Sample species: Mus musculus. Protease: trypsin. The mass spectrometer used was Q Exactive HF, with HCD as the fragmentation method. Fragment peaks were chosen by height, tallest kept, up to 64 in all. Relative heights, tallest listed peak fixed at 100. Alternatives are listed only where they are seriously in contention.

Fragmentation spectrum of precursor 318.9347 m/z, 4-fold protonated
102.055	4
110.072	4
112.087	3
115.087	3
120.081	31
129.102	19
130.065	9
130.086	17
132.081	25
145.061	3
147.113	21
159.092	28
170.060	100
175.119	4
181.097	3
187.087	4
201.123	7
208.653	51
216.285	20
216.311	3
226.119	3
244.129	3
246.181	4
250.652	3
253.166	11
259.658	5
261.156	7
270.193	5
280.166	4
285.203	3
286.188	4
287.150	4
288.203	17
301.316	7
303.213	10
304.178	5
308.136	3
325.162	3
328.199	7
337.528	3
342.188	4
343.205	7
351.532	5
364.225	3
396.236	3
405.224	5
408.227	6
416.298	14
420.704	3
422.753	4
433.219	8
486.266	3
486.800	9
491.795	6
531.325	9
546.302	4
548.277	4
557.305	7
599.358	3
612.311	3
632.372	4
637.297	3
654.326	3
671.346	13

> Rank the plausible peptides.
WNARITDLRK
Conf.: 0.99
Alternative assignments: none close

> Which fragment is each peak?
112.09 is imm R-NH3; 129.10 is y1-H2O; 130.09 is y1-NH3; 147.11 is y1; 159.09 is imm W; 208.65 is y3++; 285.20 is y2-H2O; 286.19 is y2-NH3; 303.21 is y2; 342.19 is NAR internal; 364.23 is y6-H2O++; 416.30 is y3; 420.70 is b7-NH3++; 486.27 is RITD internal; 486.80 is y8++; 531.33 is y4; 632.37 is y5